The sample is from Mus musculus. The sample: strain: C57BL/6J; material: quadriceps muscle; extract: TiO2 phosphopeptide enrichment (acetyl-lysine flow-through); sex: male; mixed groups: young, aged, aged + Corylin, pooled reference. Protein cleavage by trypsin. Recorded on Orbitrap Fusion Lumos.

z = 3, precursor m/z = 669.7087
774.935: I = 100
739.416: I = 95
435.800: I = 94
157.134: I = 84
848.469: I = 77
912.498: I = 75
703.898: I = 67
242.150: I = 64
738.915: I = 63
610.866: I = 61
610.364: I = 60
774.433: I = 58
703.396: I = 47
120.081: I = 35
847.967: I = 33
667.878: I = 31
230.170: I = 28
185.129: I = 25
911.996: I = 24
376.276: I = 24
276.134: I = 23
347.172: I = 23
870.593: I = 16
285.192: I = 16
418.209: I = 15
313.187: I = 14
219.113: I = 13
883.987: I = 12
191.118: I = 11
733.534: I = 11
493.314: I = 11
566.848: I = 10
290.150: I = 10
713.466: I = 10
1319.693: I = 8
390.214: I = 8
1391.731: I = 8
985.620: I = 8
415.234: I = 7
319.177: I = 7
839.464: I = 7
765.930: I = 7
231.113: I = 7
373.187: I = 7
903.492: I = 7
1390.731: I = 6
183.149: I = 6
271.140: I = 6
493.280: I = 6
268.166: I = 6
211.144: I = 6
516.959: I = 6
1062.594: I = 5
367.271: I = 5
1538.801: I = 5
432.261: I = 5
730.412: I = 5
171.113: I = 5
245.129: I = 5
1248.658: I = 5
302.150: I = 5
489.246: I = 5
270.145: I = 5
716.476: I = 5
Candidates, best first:
- AIGAFAAADSFDHK(tmt)K(tmt)	99%
PTMs: a TMT 6/10/11-plex tag on K14 and a TMT 6/10/11-plex tag on K15; Elemental formula: C86[13C]8H145N21[15N]2O25; Monoisotopic mass: 2006.0991 Da; Mass error: +2.6 ppm; Share of listed intensity explained: 77%; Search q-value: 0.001; Source protein: Parvalbumin alpha (Pvalb, P32848); Protein positions: 15-29
Peak labels: 120.081 [imm F], 157.134 [a2+], 171.113 [int(IG)], 185.129 [b2+], 191.118 [int(AF-CO)], 219.113 [int(AF)], 230.170 [tag ion], 242.150 [b3+], 276.134 [int(GAF)], 285.192 [a4+], 290.150 [int(AFA)], 313.187 [b4+], 347.172 [int(GAFA)], 367.271 [y2++], 376.276 [y1+], 435.800 [y3++], 493.314 [y4++], 566.848 [y5++], 610.364 [y6++], 610.866 [y6++ isotope], 667.878 [y7++], 703.396 [y8++], 703.898 [y8++ isotope], 733.534 [y2+], 738.915 [y9++], 739.416 [y9++ isotope], 774.433 [y10++], 774.935 [y10++ isotope], 847.967 [y11++], 870.593 [y3+], 903.492 [y13-NH3++], 911.996 [y13++], 985.620 [y4+]